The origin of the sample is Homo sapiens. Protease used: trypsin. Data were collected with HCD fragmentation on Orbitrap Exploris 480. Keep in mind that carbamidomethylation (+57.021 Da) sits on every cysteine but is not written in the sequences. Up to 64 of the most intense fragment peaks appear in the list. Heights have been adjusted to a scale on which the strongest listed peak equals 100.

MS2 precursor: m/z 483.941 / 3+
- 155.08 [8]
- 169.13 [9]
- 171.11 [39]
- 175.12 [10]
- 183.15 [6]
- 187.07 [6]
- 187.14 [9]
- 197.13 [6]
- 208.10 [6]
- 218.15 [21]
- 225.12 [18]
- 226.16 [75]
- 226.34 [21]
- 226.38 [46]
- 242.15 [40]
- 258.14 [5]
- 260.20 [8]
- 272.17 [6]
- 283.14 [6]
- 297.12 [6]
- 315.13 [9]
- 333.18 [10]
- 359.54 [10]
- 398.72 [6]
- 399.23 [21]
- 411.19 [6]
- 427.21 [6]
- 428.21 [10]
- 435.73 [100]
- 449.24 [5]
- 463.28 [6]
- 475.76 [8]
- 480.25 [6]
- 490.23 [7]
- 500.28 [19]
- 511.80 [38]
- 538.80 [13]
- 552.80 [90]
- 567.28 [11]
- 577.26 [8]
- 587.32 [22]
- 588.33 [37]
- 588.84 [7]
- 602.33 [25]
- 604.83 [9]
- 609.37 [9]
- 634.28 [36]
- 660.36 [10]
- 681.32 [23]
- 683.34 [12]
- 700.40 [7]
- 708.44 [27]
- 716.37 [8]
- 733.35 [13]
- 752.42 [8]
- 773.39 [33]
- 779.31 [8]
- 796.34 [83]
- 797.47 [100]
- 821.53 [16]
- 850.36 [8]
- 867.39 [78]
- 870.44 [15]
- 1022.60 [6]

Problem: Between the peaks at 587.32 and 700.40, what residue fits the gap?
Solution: The two peaks differ by 113.08; this matches leucine or isoleucine (L/I), residue mass 113.08.

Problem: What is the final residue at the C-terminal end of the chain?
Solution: K, lysine.

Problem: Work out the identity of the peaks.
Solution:
mz,ion
500.28,y4
587.32,y5 +S
700.40,y6 +I
399.23,y7²⁺ +P
463.28,y8²⁺ +K
1022.60,y9 +P
511.80,y9²⁺
604.83,y11²⁺ +AD
242.15,b2 +LQ
428.21,b4 +AD
588.33,b11²⁺
258.14,y2-NH3
660.36,y12-NH3²⁺
225.12,b2-NH3
411.19,b4-NH3

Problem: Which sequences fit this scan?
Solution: LQADPKPISPQQK 0.99
Probable co-eluting peptide: VADNSFDAK [z=2] - b2 171.11, y2 218.15, y3 333.18, y4 480.25, y5 567.28, y6 681.32, y8 867.39